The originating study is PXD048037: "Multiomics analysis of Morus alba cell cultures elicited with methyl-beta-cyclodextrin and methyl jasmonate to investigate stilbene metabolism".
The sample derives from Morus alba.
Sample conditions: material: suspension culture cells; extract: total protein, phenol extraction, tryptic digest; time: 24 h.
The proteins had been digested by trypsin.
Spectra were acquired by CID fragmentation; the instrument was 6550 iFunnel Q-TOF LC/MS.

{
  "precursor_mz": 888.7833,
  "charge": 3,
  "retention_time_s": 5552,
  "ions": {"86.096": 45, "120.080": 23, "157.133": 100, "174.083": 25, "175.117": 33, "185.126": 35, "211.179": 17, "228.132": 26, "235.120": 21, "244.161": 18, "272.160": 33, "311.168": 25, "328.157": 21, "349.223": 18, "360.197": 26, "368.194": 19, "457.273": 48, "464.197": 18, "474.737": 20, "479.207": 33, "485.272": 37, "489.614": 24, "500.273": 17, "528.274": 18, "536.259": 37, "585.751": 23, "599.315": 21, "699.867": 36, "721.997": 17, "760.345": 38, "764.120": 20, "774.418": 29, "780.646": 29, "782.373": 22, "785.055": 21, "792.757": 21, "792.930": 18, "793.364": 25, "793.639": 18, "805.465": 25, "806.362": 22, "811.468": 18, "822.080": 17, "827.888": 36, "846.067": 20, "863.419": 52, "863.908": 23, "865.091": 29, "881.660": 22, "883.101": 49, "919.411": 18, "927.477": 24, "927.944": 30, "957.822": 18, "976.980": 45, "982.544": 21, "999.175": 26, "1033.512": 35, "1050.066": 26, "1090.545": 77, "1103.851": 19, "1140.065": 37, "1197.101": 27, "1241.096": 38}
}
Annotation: a2 157.133 | y20^2 1090.545 | y16^2 863.419 | prec-NH3^3 883.101 | a5 457.273 | L/I immonium 86.096 | y18^2 976.980 | y7 760.345 | b5 485.272 | y21^2 1140.065 | y15^2 827.888 | b2 185.126 | y19^2 1033.512 | b3 272.160 | y1 175.117 | y22^2 1197.101 | y3 360.197 | internal NI 228.132 | b6 599.315 | b4-H2O 368.194 | a3 244.161 | b8 811.468
Suggested sequence: ALSNVNIVQAAIGGWHC(+57.02)LAVDDQGR
Chance of being right: 0.99
Competing matches: none found
Chemical formula: C114H182N36O36S
Monoisotopic mass: 2663.3238 Da
Bond coverage: 12 of 24
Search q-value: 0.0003